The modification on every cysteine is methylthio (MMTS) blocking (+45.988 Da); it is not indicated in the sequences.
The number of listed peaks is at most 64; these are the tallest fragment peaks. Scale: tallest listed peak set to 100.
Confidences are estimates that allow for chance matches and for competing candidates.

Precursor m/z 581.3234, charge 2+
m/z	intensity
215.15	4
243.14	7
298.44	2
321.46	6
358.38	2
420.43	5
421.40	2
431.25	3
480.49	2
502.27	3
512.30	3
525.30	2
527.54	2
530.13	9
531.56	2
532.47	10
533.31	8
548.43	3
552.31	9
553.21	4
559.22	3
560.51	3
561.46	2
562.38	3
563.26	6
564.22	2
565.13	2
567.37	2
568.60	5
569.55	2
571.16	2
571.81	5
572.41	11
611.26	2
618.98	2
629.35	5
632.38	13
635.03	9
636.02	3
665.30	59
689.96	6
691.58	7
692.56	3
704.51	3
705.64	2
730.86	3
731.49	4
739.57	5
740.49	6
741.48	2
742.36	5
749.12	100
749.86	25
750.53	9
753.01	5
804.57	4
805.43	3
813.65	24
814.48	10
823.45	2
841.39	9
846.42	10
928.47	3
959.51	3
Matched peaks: 632.38: y6, 731.49: y7 +V, 846.42: y8 +D, 959.51: y9 +L, 431.25: b4, 530.13: b5 +V, 629.35: b6 +V, 742.36: b7 +I, 841.39: b8 +V, 928.47: b9 +S, 512.30: b5-H2O, 611.26: b6-H2O, 823.45: b8-H2O, 502.27: a5, 572.41: parent-H2O^2
Peptide: DSLDVVIVSSK (prob. 0.99)
Mods: none | Chemical formula: C50H88N12O19 | Calculated mass: 1160.6289 Da | Intensity explained: 18% | Cleavages seen: 8 of 10 | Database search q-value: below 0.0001 | Protein: Adenylyl cyclase-associated protein (BEMITA_LOCUS1796, A0A9P0A2S8) | Location: 365-375 | Protein's organism: Bemisia tabaci | Measured neutral mass: 1160.632 Da | Order taken from the database: D1-S2, S10-K11

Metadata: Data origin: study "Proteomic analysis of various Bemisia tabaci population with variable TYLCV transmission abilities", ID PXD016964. The sample is from Bemisia tabaci. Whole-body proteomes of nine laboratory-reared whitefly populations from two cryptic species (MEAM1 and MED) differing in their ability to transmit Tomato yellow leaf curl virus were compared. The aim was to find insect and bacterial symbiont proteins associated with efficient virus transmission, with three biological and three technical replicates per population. Conditions of this sample: material: whole adult insects; medium: cotton seedlings. Enzyme: trypsin. Note that the instrument was LTQ Orbitrap Velos. Expect fragment mass errors of up to 0.5 m/z.